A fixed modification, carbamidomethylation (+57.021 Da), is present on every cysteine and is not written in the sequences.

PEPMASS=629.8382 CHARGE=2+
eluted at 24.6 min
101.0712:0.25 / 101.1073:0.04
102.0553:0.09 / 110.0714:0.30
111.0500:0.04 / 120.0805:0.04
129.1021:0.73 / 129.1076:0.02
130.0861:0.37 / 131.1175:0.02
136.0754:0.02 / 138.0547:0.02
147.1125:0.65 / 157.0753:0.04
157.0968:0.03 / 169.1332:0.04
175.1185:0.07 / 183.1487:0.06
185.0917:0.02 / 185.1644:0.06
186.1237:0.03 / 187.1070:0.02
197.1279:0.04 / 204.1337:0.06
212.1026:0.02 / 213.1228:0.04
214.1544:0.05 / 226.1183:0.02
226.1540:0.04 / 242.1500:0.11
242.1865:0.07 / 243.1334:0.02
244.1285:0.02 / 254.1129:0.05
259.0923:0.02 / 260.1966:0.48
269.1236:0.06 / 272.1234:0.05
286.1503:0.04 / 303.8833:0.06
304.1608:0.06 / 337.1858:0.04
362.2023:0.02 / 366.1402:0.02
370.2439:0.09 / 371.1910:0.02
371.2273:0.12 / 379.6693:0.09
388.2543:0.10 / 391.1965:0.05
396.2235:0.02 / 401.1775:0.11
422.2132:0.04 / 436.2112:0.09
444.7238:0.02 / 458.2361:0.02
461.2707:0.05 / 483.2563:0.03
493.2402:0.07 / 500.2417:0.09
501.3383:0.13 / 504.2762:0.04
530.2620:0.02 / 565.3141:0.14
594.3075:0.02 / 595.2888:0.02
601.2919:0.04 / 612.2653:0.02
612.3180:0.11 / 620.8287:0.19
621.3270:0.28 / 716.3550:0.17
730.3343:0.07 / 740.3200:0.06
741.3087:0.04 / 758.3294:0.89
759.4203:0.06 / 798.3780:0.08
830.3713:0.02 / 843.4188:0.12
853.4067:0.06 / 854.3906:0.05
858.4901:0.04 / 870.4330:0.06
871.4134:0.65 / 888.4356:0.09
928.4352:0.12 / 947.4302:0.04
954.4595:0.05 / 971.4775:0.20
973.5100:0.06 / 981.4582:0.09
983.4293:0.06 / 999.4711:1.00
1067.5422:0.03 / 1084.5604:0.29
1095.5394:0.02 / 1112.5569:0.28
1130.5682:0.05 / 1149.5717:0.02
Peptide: ERDVEELQLK (0.99)
Chemical formula: C53H91N15O20
Monoisotopic mass: 1257.6565 Da
Intensity explained: 76%
Organism: Homo sapiens
Precursor neutral mass: 1257.662 Da
Order not fixed by the main ion series: none
Peak identities: Imm-Q 101.07; Imm-K 101.11; a1 102.06; y1-H2O 129.10; y1-NH3 130.09; y1 147.11; int(LQ-CO) 214.15; int(LQ) 242.15; y2-H2O 242.19; int(EL) 243.13; int(EE) 259.09; y2 260.20; b2-NH3 269.12; b2 286.15; y3-H2O 370.24; int(ELQ) 371.19; y3-NH3 371.23; b6 2+ 379.67; y3 388.25; b3 401.18; b7 2+ 436.21; b4 500.24; y4 501.34; y9 2+ 565.31; b5-NH3 612.27; precursor-H2O 2+ 620.83; precursor-NH3 2+ 621.33; a6 730.33; b6-H2O 740.32; b6-NH3 741.31; b6 758.33; y6 759.42; a7 843.42; b7-H2O 853.41; b7-NH3 854.39; y7 858.49; b7 871.41; a8 971.48; y8 973.51; b8-H2O 981.46; b8 999.47; a9 1084.56; b9 1112.56

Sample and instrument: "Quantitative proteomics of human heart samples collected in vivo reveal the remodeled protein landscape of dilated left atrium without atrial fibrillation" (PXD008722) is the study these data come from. The sample derives from Homo sapiens. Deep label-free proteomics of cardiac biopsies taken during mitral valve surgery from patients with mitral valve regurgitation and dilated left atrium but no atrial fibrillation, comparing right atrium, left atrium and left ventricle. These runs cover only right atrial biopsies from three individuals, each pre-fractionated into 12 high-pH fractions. Sample conditions: material: right atrium biopsy; clinical group: mitral valve regurgitation; fraction: 9. Proteolytic enzyme: trypsin. MS instrument: Q Exactive | fragmentation: HCD.